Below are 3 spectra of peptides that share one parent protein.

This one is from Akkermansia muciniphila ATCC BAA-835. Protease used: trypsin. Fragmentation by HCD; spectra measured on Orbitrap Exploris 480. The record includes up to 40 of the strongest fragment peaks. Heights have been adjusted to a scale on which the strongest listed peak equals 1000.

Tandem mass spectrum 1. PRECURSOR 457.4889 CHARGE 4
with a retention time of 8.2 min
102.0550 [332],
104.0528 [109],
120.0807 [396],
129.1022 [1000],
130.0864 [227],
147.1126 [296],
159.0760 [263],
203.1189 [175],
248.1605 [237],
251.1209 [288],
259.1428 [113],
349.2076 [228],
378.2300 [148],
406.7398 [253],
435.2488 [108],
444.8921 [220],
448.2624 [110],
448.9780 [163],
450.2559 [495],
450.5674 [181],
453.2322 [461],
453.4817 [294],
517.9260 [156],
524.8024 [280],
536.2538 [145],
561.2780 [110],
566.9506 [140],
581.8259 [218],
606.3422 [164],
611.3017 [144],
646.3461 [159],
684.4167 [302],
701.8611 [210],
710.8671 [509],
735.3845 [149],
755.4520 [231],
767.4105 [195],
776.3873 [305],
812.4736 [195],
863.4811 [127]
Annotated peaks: y1 at 147.11; y2 at 248.16; y3 at 349.21; y4 at 450.26; y6 at 606.34; y7 at 735.38; y8 at 863.48; y10^2 at 524.80; y11^2 at 581.83; y12^2 at 646.35; y13^2 at 710.87; y14^2 at 776.39; y14^3 at 517.93; y15^3 at 566.95; b4 at 536.25; b10^2 at 611.30; y1-18 at 129.10; y1-17 at 130.09; y13-18^2 at 701.86; b2-17 at 259.14; precursor-17^4 at 453.23; immonium E at 102.06; immonium M at 104.05; immonium F at 120.08; precursor-17^4 M+1 at 453.48
Match: KFMEENGKKEGVTTTK (very strong, 99%)

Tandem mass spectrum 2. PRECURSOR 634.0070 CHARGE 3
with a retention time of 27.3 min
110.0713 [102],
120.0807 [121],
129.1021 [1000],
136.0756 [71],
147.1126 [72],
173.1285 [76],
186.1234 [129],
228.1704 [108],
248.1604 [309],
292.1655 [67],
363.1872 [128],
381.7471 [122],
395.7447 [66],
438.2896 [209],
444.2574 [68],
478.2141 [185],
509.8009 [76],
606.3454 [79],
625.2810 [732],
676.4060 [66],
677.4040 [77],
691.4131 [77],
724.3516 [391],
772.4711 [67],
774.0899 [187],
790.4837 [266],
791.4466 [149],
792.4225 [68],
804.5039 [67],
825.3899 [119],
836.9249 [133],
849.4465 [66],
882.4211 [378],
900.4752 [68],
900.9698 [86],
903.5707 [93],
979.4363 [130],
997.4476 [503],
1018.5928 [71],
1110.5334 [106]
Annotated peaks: y1 at 147.11; y2 at 248.16; y3 at 363.19; y4 at 478.21; y5 at 625.28; y6 at 724.35; y8 at 882.42; y9 at 997.45; y10 at 1110.53; y15^2 at 836.92; y16^2 at 900.97; b2 at 228.17; b6 at 677.40; b7 at 790.48; b7^2 at 395.74; b8 at 903.57; b9 at 1018.59; b9^2 at 509.80; y1-18 at 129.10; y9-18 at 979.44; b7-18 at 772.47; KG internal at 186.12; KY internal at 292.17; immonium F at 120.08; immonium Y at 136.08
Match: VKYKGTLLDGTVFDDTK (very strong, 99%)

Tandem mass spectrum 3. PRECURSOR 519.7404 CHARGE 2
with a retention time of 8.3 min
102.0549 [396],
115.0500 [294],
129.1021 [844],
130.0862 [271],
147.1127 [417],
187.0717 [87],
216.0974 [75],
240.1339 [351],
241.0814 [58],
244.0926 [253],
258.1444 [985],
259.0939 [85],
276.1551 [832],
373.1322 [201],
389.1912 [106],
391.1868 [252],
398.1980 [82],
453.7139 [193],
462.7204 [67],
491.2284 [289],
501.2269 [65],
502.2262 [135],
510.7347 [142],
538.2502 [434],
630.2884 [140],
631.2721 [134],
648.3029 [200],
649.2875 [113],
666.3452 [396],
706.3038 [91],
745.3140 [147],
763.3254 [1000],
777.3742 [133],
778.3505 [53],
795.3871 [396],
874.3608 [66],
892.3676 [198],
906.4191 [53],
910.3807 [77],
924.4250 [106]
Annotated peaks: y1 at 147.11; y2 at 276.16; y4 at 538.25; y5 at 666.35; y6 at 795.39; y6^2 at 398.20; y7 at 924.43; y7^2 at 462.72; y8^2 at 491.23; b2 at 115.05; b3 at 244.09; b4 at 373.13; b5 at 501.23; b6 at 648.30; b7 at 763.33; b8 at 892.37; y1-18 at 129.10; y1-17 at 130.09; y2-18 at 258.14; y6-18 at 777.37; y6-18^2 at 389.19; y7-18 at 906.42; y7-18^2 at 453.71; b6-18 at 630.29; b6-17 at 631.27; b7-18 at 745.31; b8-18 at 874.36; a3 at 216.10; precursor-18^2 at 510.73; GE internal at 187.07; EE-18 internal at 241.08; EE internal at 259.09; immonium E at 102.05
Match: GGEEKFDEK (very strong, 99%)

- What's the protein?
  Peptidyl-prolyl cis-trans isomerase (Amuc_1282, B2URM2).

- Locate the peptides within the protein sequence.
  KFMEENGKKEGVTTTK (127-142), GGEEKFDEK (153-161), VKYKGTLLDGTVFDDTK (170-186).

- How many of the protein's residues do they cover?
  15%, that is 42 of 277 residues.